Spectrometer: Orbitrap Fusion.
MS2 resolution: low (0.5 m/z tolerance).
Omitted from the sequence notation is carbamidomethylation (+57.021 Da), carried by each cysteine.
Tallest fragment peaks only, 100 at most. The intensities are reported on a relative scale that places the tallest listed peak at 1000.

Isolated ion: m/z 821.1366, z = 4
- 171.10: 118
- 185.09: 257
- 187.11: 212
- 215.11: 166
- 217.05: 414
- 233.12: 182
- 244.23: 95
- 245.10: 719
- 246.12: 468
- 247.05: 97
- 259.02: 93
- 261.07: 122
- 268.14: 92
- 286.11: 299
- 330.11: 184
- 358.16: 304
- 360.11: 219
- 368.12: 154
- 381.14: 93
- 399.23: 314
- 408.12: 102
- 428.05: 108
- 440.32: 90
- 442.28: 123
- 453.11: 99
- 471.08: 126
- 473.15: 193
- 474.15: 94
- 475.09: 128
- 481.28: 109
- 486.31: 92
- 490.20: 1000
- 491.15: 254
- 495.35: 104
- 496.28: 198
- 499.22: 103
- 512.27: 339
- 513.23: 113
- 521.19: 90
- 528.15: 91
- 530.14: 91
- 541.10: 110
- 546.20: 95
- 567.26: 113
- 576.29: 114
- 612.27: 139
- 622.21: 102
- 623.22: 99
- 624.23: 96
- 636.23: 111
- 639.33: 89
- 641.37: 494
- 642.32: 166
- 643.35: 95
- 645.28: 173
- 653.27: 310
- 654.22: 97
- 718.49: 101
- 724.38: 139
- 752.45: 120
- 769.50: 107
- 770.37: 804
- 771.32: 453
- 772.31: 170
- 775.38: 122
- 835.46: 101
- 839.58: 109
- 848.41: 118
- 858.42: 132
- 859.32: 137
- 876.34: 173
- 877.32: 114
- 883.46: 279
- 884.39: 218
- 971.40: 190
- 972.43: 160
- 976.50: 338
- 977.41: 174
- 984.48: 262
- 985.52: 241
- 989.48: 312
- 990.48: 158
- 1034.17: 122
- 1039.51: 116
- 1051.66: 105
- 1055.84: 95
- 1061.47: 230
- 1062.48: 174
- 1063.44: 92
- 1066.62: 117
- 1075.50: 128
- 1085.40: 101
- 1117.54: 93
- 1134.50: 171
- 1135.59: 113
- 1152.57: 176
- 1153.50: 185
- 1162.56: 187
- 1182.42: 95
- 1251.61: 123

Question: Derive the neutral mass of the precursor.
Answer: 3280.517 Da [(m/z − 1.00728) × 4].

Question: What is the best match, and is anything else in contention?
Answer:
1) VADEDDVDNEEAALLHEEATMTIEELLTR(+10.01): 0.99

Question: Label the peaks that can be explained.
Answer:
mz,ion
171.10,b2
185.09,y1
268.14,y2-H2O or b3-H2O
286.11,y2 or b3
399.23,y3
512.27,y4
513.23,y4 iso1
530.14,b5
641.37,y5
642.32,y5 iso1
645.28,b6
770.37,y6
771.32,y6 iso1
859.32,b8
883.46,y7
984.48,y8

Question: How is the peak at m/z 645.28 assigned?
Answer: Peak at m/z 645.28, assigned b6: the first 6 residues (VADEDD), charge 1+.

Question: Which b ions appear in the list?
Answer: b2, b5, b6 and b8.